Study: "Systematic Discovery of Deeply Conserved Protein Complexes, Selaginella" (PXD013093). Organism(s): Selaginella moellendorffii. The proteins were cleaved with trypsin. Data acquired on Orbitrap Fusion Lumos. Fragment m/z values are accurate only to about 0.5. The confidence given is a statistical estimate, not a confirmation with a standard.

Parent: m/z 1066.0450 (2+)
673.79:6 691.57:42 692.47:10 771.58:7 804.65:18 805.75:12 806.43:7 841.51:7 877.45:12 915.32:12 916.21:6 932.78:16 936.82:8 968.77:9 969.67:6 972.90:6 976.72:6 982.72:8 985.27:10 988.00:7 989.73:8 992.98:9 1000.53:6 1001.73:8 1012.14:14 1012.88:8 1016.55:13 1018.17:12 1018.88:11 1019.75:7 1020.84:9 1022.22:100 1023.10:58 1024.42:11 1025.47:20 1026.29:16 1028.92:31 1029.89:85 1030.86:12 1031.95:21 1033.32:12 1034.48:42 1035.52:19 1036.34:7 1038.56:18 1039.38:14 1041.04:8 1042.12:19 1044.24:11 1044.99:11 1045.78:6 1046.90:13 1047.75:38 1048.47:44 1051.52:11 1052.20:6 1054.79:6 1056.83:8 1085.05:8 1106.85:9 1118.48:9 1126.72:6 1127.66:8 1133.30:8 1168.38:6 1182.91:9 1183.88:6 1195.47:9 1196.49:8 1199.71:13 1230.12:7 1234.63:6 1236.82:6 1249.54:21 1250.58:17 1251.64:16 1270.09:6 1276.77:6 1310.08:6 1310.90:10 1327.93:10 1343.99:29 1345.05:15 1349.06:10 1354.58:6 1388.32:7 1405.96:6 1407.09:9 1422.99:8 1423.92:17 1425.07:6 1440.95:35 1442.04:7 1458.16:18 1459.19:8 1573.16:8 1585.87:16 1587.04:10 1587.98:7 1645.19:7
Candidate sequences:
- LM[+15.9949]NIADNPTNVQLPGIYNK (prob. 75%)
- another sequence or form (prob. 25%)
Neutral mass: 2130.075 Da
Peaks accounted for: 691.57 is y6, 692.47 is y6 iso1, 771.58 is b7-NH3, 804.65 is y7, 932.78 is y8, 968.77 is b9-H2O, 1031.95 is y9, 1199.71 is b11, 1310.90 is b12-NH3, 1327.93 is b12, 1343.99 is y12, 1345.05 is y12 iso1, 1422.99 is b13-H2O, 1423.92 is b13-NH3, 1425.07 is b13-NH3 iso1, 1440.95 is b13, 1442.04 is b13 iso1, 1573.16 is y14